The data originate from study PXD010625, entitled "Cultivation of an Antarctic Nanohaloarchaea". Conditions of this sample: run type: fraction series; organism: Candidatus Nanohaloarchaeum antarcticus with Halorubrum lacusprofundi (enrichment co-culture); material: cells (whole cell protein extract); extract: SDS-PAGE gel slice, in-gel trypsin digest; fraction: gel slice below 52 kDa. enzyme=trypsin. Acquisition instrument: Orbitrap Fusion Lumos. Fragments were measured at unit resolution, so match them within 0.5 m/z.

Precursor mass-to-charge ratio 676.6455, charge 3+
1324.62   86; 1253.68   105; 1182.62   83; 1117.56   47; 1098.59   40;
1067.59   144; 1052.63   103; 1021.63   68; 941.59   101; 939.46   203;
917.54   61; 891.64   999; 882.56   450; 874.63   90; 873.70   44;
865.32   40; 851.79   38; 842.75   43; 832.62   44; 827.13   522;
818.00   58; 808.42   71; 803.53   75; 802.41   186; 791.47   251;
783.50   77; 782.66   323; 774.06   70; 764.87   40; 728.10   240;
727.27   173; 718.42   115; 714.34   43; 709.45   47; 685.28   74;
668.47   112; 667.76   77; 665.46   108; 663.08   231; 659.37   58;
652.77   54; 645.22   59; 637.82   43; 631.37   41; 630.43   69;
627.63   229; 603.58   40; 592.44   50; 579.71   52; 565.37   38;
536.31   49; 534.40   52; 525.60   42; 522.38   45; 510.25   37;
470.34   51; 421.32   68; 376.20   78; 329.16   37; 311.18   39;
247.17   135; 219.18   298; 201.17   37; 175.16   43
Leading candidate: FVEAQEAADQHHEDFVR
Match confidence: 99%
Runners-up: none found
Theoretical neutral mass: 2026.9133 Da; Precursor mass error: +0.7 ppm; Measured neutral mass: 2026.915 Da; Cleavage: one end was not made by the enzyme; Residues the ladder does not order: F1-V2, F15-V16
Identified fragments:
1324.62   86 y11; 1253.68   105 y10; 1182.62   83 y9; 1117.56   47 ?; 1098.59   40 ?;
1067.59   144 y8; 1052.63   103 ?; 1021.63   68 ?; 941.59   101 ?; 939.46   203 y7;
917.54   61 ?; 891.64   999 y15++; 882.56   450 y15-H2O++; 874.63   90 ?; 873.70   44 ?;
865.32   40 ?; 851.79   38 ?; 842.75   43 ?; 832.62   44 ?; 827.13   522 y14++;
818.00   58 ?; 808.42   71 ?; 803.53   75 y6 isotope; 802.41   186 y6; 791.47   251 y13++;
783.50   77 ?; 782.66   323 y13-H2O++; 774.06   70 ?; 764.87   40 ?; 728.10   240 ?;
727.27   173 y12++; 718.42   115 y12-H2O++; 714.34   43 ?; 709.45   47 ?; 685.28   74 ?;
668.47   112 ?; 667.76   77 ?; 665.46   108 y5; 663.08   231 y11++; 659.37   58 ?;
652.77   54 ?; 645.22   59 ?; 637.82   43 ?; 631.37   41 ?; 630.43   69 ?;
627.63   229 y10++ or y16+++; 603.58   40 ?; 592.44   50 ?; 579.71   52 ?; 565.37   38 ?;
536.31   49 y4; 534.40   52 y8++; 525.60   42 ?; 522.38   45 ?; 510.25   37 ?;
470.34   51 y7++; 421.32   68 y3; 376.20   78 b3; 329.16   37 ?; 311.18   39 ?;
247.17   135 b2; 219.18   298 a2; 201.17   37 ?; 175.16   43 y1